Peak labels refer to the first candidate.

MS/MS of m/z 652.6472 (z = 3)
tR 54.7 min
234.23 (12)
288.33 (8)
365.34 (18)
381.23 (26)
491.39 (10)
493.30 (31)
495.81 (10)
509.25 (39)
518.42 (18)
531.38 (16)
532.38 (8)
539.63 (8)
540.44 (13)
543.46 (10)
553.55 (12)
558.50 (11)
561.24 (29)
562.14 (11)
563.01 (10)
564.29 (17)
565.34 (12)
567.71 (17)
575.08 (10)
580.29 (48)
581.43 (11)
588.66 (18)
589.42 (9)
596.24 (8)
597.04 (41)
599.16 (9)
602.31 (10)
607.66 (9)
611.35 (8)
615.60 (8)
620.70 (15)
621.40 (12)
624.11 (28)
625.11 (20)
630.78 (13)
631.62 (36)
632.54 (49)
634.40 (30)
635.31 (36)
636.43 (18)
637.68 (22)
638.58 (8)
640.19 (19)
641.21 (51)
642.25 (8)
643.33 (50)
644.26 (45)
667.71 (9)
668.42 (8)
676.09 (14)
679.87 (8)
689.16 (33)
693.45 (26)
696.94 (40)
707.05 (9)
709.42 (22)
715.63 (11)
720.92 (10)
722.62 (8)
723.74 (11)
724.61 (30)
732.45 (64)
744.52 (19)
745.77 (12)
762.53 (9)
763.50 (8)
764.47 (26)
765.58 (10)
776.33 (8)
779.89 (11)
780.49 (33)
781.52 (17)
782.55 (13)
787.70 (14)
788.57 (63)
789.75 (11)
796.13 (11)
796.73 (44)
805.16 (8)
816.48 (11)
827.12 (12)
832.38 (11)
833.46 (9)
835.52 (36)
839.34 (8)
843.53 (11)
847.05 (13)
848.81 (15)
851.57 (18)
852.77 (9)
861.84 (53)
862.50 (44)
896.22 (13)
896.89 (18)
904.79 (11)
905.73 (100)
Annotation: 234.23 y2+, 365.34 y3+, 493.30 y4+, 495.81 b9++, 564.29 y5+, 597.04 b11++, 632.54 b12++, 676.09 y13++, 693.45 y6+, 696.94 b13++, 732.45 b14++, 764.47 y7+, 765.58 y7+ iso1, 796.73 b15++, 832.38 b7+, 835.52 y8+, 861.84 b16++, 905.73 b17++
Call: M(ox)NKSELISAMAAEAQMSK, moderate, 75%; MNKSELISAM(ox)AAEAQMSK, very low, 15%; MNKSELISAMAAEAQM(ox)SK, very low, 10%
These differ only in where the modification sits.
Species: Bacteroides thetaiotaomicron; Neutral mass: 1954.920 Da

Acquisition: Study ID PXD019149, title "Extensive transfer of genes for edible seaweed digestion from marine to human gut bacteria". Biological source: Bacteroides thetaiotaomicron. The proteins underwent trypsin digestion. Spectra were acquired by CID fragmentation; the instrument was LTQ Orbitrap Classic. MS2 resolution: low (0.5 m/z tolerance).